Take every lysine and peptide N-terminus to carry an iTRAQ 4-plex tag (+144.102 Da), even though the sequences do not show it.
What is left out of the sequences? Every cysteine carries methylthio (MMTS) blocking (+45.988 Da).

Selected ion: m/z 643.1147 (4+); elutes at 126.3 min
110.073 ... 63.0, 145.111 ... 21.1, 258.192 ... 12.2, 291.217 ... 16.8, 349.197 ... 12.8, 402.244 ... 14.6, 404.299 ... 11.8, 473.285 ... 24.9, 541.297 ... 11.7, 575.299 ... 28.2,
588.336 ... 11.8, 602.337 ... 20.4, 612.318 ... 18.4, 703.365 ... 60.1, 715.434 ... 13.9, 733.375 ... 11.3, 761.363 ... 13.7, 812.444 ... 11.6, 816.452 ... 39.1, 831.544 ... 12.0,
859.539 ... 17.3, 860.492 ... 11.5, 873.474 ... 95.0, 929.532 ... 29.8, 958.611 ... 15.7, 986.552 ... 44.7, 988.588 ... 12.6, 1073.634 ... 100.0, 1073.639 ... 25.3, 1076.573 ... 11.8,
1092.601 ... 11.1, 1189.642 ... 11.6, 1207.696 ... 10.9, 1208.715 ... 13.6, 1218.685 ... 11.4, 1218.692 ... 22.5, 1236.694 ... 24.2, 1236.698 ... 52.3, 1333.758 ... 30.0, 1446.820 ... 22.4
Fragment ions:
110.073 H immonium
258.192 b1
402.244 y4
473.285 y5
703.365 y7
816.452 y8
831.544 a5
859.539 b5
873.474 y9
958.611 b6
986.552 y10
1073.639 b7
1189.642 b20-NH3²⁺
1218.685 y12-H2O
1218.692 b8-H2O
1236.698 b8
1333.758 b9
1446.820 b10
Best hit: LLSEKVDYPLHLGITEAGGLR
How sure: secure, 99%
Also possible: n/a
Chemical formula: C111[13C]6H193N29[15N]2O33; Mass error: -8.6 ppm; Bond coverage: 13 of 20; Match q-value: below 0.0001; Species: Acidithiobacillus ferrooxidans; Neutral mass: 2568.430 Da; Order not fixed by the main ion series: L2-K5, T15-E16, G18-R21

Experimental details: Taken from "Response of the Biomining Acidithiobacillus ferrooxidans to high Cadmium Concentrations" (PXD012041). Source species: Acidithiobacillus ferrooxidans ATCC 53993. The sample: strain: ATCC 53993; material: cells; itraq mix: control (114), adapted to 100 mM CdSO4 (115), 60 min shock in 75 mM CdSO4 (116). Proteins were digested with trypsin. The data come from TripleTOF 5600.